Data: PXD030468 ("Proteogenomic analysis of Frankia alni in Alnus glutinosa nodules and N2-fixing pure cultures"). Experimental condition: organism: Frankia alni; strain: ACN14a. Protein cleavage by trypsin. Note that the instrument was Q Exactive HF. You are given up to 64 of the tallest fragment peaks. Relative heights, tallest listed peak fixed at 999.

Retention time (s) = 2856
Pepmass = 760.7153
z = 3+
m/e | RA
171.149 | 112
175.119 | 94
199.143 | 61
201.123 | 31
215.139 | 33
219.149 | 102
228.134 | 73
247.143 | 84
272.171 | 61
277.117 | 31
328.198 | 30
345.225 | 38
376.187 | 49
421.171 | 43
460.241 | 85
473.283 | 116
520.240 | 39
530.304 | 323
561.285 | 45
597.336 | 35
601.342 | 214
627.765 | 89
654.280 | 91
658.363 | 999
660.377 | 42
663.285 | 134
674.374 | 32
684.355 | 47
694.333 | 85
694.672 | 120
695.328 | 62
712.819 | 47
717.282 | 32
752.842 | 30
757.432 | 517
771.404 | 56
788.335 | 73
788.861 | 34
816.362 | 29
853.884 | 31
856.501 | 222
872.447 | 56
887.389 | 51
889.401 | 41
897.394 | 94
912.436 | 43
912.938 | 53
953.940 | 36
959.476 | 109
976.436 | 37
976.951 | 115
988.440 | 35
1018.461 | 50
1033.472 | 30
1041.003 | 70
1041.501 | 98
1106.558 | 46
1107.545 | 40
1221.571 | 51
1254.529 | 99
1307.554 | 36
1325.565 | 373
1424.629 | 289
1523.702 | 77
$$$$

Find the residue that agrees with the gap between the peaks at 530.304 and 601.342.
Difference 71.038, in line with alanine (A) (residue mass 71.037).

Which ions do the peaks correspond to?
m/z 171.149: internal VV-CO
m/z 175.119: y1
m/z 199.143: internal VV
m/z 201.123: internal TV
m/z 228.134: internal VGA
m/z 328.198: y3-NH3
m/z 345.225: y3
m/z 421.171: b4-H2O
m/z 473.283: y5
m/z 520.240: b5-H2O
m/z 530.304: y6
m/z 601.342: y7
m/z 627.765: b11++
m/z 654.280: b12-H2O++
m/z 658.363: y8
m/z 663.285: b12++
m/z 712.819: b13++
m/z 757.432: y9
m/z 856.501: y10
m/z 889.401: b8
m/z 976.436: b9
m/z 1254.529: b11
m/z 1307.554: b12-H2O
m/z 1325.565: b12
m/z 1424.629: b13
m/z 1523.702: b14

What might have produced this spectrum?
SSYTVVDHSYDAVVVGAGGAGLR (0.99)

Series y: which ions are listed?
y1, y3, y5, y6, y7, y8, y9 and y10.

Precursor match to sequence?
The calculated m/z comes out at 760.7134, for an error of +2.6 ppm.

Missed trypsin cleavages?
The peptide contains none.

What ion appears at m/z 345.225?
Assignment for m/z 345.225: y3, i.e. the last 3 residues (GLR), charge 1+.